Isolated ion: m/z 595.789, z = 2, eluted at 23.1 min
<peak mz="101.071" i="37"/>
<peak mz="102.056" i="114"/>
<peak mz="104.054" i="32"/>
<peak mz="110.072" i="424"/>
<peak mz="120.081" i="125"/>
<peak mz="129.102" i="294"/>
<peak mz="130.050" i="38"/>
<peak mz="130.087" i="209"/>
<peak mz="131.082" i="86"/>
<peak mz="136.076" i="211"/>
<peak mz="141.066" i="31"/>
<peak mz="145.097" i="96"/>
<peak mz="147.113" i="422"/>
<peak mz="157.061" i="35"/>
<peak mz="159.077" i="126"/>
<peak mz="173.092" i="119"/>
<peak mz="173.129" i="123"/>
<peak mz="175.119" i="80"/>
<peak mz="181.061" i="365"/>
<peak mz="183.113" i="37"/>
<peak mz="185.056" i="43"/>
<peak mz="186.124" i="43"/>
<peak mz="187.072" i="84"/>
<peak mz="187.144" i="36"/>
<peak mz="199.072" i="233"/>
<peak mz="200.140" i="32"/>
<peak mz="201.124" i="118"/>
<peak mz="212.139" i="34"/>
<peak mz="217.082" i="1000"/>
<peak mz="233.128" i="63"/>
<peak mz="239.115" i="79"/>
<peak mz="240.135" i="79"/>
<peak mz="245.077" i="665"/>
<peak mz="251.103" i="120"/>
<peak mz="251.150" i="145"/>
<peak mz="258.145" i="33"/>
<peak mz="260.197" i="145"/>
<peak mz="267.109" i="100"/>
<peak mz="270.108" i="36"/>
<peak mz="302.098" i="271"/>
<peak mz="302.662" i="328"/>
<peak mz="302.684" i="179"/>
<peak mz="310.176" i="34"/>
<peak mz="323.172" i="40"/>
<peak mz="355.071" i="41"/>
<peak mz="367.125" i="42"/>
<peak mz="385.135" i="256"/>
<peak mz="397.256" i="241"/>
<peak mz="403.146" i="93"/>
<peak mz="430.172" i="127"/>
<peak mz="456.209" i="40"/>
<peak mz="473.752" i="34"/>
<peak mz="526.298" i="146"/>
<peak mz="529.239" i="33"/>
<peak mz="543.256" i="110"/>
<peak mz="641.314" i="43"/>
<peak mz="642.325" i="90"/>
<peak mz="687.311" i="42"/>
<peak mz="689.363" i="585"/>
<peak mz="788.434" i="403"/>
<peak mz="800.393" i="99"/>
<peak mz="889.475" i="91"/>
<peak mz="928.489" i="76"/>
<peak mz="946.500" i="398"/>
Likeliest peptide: DEGTVYEHLK (prob. 99%)
Calculated mass: 1189.5615 Da
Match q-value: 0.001
Measured neutral mass: 1189.563 Da
Ions assigned:
<peak mz="101.071" i="37"/> [?]
<peak mz="102.056" i="114"/> [immonium E]
<peak mz="104.054" i="32"/> [?]
<peak mz="110.072" i="424"/> [immonium H]
<peak mz="120.081" i="125"/> [?]
<peak mz="129.102" i="294"/> [y1-H2O]
<peak mz="130.050" i="38"/> [?]
<peak mz="130.087" i="209"/> [y1-NH3]
<peak mz="131.082" i="86"/> [GT-CO internal]
<peak mz="136.076" i="211"/> [immonium Y]
<peak mz="141.066" i="31"/> [GT-H2O internal]
<peak mz="145.097" i="96"/> [?]
<peak mz="147.113" i="422"/> [y1]
<peak mz="157.061" i="35"/> [?]
<peak mz="159.077" i="126"/> [GT internal]
<peak mz="173.092" i="119"/> [?]
<peak mz="173.129" i="123"/> [TV-CO internal]
<peak mz="175.119" i="80"/> [?]
<peak mz="181.061" i="365"/> [?]
<peak mz="183.113" i="37"/> [TV-H2O internal]
<peak mz="185.056" i="43"/> [?]
<peak mz="186.124" i="43"/> [?]
<peak mz="187.072" i="84"/> [EG internal]
<peak mz="187.144" i="36"/> [?]
<peak mz="199.072" i="233"/> [?]
<peak mz="200.140" i="32"/> [?]
<peak mz="201.124" i="118"/> [TV internal]
<peak mz="212.139" i="34"/> [?]
<peak mz="217.082" i="1000"/> [a2]
<peak mz="233.128" i="63"/> [?]
<peak mz="239.115" i="79"/> [EH-CO internal]
<peak mz="240.135" i="79"/> [GTV-H2O internal]
<peak mz="245.077" i="665"/> [b2]
<peak mz="251.103" i="120"/> [?]
<peak mz="251.150" i="145"/> [HL internal]
<peak mz="258.145" i="33"/> [GTV internal]
<peak mz="260.197" i="145"/> [y2]
<peak mz="267.109" i="100"/> [EH internal]
<peak mz="270.108" i="36"/> [?]
<peak mz="302.098" i="271"/> [b3]
<peak mz="302.662" i="328"/> [?]
<peak mz="302.684" i="179"/> [?]
<peak mz="310.176" i="34"/> [?]
<peak mz="323.172" i="40"/> [?]
<peak mz="355.071" i="41"/> [?]
<peak mz="367.125" i="42"/> [?]
<peak mz="385.135" i="256"/> [b4-H2O]
<peak mz="397.256" i="241"/> [y3]
<peak mz="403.146" i="93"/> [b4]
<peak mz="430.172" i="127"/> [YEH internal]
<peak mz="456.209" i="40"/> [?]
<peak mz="473.752" i="34"/> [y8++]
<peak mz="526.298" i="146"/> [y4]
<peak mz="529.239" i="33"/> [VYEH internal]
<peak mz="543.256" i="110"/> [YEHL internal]
<peak mz="641.314" i="43"/> [?]
<peak mz="642.325" i="90"/> [?]
<peak mz="687.311" i="42"/> [?]
<peak mz="689.363" i="585"/> [y5]
<peak mz="788.434" i="403"/> [y6]
<peak mz="800.393" i="99"/> [?]
<peak mz="889.475" i="91"/> [y7]
<peak mz="928.489" i="76"/> [y8-H2O]
<peak mz="946.500" i="398"/> [y8]

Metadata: The proteins underwent trypsin digestion. Spectra were acquired by HCD fragmentation; the instrument was Q Exactive HF.